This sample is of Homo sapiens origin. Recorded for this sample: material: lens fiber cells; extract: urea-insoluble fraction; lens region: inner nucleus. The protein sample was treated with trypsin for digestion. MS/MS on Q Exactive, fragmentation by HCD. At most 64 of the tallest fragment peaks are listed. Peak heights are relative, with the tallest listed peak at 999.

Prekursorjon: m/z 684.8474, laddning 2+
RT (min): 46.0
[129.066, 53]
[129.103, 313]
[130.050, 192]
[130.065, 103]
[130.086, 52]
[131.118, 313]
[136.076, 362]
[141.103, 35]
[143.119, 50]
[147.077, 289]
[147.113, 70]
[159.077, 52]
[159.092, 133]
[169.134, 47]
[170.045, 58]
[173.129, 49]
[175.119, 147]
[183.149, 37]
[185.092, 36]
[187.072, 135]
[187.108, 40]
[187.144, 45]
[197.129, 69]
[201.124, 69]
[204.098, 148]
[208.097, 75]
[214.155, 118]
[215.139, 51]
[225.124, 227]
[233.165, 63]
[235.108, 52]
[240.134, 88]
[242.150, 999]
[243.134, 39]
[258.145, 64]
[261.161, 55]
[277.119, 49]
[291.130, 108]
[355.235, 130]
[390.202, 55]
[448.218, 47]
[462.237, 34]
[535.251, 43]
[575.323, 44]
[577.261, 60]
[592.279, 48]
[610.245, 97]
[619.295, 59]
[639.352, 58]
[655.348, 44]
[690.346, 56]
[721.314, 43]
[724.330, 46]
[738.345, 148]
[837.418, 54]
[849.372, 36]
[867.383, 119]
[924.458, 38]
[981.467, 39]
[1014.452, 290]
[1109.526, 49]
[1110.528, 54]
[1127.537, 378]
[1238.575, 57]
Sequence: IQIFEKGDFSGQ
Certainty: near certain, 99%
Mods: none
Elemental formula: C62H93N15O20
Calculated mass: 1367.6721 Da
Share of listed intensity explained: 60%
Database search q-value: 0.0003
From protein: Gamma-crystallin S (CRYGS, P22914)
Organism: Homo sapiens
Precursor neutral mass: 1367.680 Da
Residues whose order the peaks leave open: I1-Q2, G7-F9
Explained peaks: 147.08: y(1) | 204.10: y(2) | 291.13: y(3) | 610.25: y(6) | 738.35: y(7) | 867.38: y(8) | 1014.45: y(9) | 1127.54: y(10) | 242.15: b(2) | 355.24: b(3) | 129.07: y(1)-H2O | 130.05: y(1)-NH3 | 187.07: y(2)-NH3 | 721.31: y(7)-NH3 | 849.37: y(8)-H2O | 1109.53: y(10)-H2O | 1238.58: y(11)-NH3 | 619.30: y(11)-H2O 2+ | 225.12: b(2)-NH3 | 214.16: a(2) | 233.17: int(IF-CO) | 235.11: int(FS) | 240.13: int(EK-H2O) | 258.15: int(EK) | 261.16: int(IF) | 277.12: int(FE) | 390.20: int(IFE) | 448.22: int(KGDF) | 462.24: int(FEKG) | 1110.53: y(10)-H2O M+1